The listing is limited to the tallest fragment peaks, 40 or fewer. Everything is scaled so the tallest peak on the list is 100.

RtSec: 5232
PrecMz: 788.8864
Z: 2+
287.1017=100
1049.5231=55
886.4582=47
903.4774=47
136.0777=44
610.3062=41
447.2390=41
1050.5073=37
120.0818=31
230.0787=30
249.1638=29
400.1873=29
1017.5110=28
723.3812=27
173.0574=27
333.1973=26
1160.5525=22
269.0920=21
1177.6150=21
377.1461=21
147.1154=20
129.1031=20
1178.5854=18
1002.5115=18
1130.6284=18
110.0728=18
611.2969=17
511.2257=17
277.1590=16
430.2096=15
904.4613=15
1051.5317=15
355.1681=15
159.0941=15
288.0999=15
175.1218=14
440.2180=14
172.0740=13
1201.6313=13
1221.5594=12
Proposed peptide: DGNLQYYLYNWK
Probability: 0.99
Molecular formula: C75H101N17O21 | Theoretical neutral mass: 1575.7358 Da | Precursor error: +14.2 ppm | Matched intensity: 60% | Bond coverage: 10 of 11 | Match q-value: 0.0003 | Protein match: Glycylpeptide N-tetradecanoyltransferase 1 (NMT1, P30419) | Residues: 471-482 | Organism: Homo sapiens | Precursor neutral mass: 1575.758 Da | Cleavage: one end was not made by the enzyme | Stretches of unproven order: D1-G2
Ions assigned: b3 (287.1017), y7 (1049.5231), y6 (886.4582), immonium Y (136.0777), y4 (610.3062), y3 (447.2390), int(YL-CO) (249.1638), b4 (400.1873), y5 (723.3812), b2 (173.0574), y2 (333.1973), y8-NH3 (1160.5525), b3-H2O (269.0920), y1 (147.1154), y1-H2O (129.1031), b5-NH3 (511.2257), int(YL) (277.1590), y3-NH3 (430.2096), immonium W (159.0941), int(GN) (172.0740)

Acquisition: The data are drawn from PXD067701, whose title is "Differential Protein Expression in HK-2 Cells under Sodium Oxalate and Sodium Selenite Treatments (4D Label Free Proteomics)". The sample was prepared from Homo sapiens. The sample: strain: HK-2; material: cells. The proteins had been digested by trypsin. Acquisition: HCD on Q Exactive.